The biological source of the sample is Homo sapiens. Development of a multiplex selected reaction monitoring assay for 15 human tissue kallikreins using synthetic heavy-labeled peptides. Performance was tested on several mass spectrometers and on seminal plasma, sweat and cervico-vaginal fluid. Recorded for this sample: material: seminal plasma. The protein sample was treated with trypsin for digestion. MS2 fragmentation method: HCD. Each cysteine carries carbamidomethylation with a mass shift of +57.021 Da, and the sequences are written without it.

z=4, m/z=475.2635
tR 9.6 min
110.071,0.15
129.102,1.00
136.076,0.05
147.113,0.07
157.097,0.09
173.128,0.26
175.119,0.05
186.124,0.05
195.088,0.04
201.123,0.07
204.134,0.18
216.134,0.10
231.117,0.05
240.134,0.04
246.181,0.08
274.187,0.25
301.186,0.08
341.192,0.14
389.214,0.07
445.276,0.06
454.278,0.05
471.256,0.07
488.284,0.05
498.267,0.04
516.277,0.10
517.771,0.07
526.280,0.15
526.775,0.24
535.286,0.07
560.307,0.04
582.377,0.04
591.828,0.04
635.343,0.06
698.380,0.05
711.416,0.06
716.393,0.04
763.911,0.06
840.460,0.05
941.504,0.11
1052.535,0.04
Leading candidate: GVSKGSISIQTEEKIHGK - 0.99
Explained intensity: 80%; Protein match: Semenogelin-2 (SEMG2, Q02383); Location: 428-445; Species: Homo sapiens; Observed mass: 1897.025 Da; Residues whose order the peaks leave open: G1-V2, S3-K4, G5-S6
Ions assigned:
110.071,0.15 imm(H)
129.102,1.00 a2
136.076,0.05 ?
147.113,0.07 y1
157.097,0.09 b2
173.128,0.26 internal SI-28
175.119,0.05 ?
186.124,0.05 y2-18
195.088,0.04 internal HG
201.123,0.07 internal SI
204.134,0.18 y2
216.134,0.10 a3
231.117,0.05 ?
240.134,0.04 ?
246.181,0.08 ?
274.187,0.25 ?
301.186,0.08 ?
341.192,0.14 y3
389.214,0.07 ?
445.276,0.06 ?
454.278,0.05 y4
471.256,0.07 y8^2
488.284,0.05 a6
498.267,0.04 b6-18
516.277,0.10 b6
517.771,0.07 ?
526.280,0.15 y9-18^2
526.775,0.24 y9-17^2
535.286,0.07 y9^2
560.307,0.04 ?
582.377,0.04 y5
591.828,0.04 y10^2
635.343,0.06 y11^2
698.380,0.05 b8-18
711.416,0.06 y6
716.393,0.04 b8
763.911,0.06 y14^2
840.460,0.05 y7
941.504,0.11 y8
1052.535,0.04 y9-17